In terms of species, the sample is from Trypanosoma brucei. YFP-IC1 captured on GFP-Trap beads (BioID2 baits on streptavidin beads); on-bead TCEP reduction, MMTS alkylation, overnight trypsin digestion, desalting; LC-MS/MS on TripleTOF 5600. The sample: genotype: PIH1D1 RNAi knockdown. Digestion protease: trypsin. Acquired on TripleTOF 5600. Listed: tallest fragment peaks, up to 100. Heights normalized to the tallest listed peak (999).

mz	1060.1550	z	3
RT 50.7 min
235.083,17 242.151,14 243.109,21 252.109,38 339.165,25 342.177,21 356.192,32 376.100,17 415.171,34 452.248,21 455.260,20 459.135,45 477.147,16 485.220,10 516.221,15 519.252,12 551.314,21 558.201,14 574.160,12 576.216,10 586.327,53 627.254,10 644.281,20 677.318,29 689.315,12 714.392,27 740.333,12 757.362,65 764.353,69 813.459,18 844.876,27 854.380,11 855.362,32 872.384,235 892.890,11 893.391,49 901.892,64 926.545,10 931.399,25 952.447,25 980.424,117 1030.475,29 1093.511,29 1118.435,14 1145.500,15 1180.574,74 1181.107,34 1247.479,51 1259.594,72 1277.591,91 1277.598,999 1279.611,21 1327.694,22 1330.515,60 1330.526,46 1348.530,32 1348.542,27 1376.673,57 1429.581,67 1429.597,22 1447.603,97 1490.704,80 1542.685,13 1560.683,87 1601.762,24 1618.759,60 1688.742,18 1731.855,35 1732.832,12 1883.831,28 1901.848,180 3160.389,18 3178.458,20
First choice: NHYTQLDPC(mmts)ETVIQNVPSLSESGTNTER (99%)
Chemical formula: C131H208N38O50S2
Matched intensity: 82%
Backbone bonds with an ion: 21 of 27
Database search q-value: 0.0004
Protein's organism: Trypanosoma brucei
Observed mass: 3177.443 Da
Order taken from the database: N1-H2, P17-S18, G23-T24, N25-R28
Annotation: 235.083 is b2-NH3; 242.151 is QL internal; 243.109 is QN internal; 252.109 is b2; 339.165 is y6++; 342.177 is QNV internal; 356.192 is IQN internal; 376.100 is PC(mmts)E internal; 415.171 is b3; 455.260 is VIQN internal; 477.147 is PC(mmts)ET internal; 485.220 is b8++; 516.221 is b4; 519.252 is y4; 576.216 is PC(mmts)ETV internal; 627.254 is b5-NH3; 644.281 is b5; 677.318 is y6; 740.333 is b6-NH3; 757.362 is b6; 764.353 is y7; 844.876 is b14++; 854.380 is b7-H2O; 855.362 is b7-NH3; 872.384 is b7; 892.890 is b15-H2O++; 893.391 is y8; 901.892 is b15++; 980.424 is y9; 1093.511 is y10; 1118.435 is b9; 1145.500 is y21-NH3++; 1247.479 is b10; 1259.594 is y12-H2O; 1277.598 is y12; 1330.515 is b11-H2O; 1348.530 is b11; 1376.673 is y13; 1429.581 is b12-H2O; 1447.603 is b12; 1490.704 is y14; 1542.685 is b13-H2O; 1560.683 is b13; 1601.762 is y15-NH3; 1618.759 is y15; 1688.742 is b14; 1731.855 is y16; 1732.832 is y16 M+1; 1883.831 is b16-H2O; 1901.848 is b16; 3178.458 is p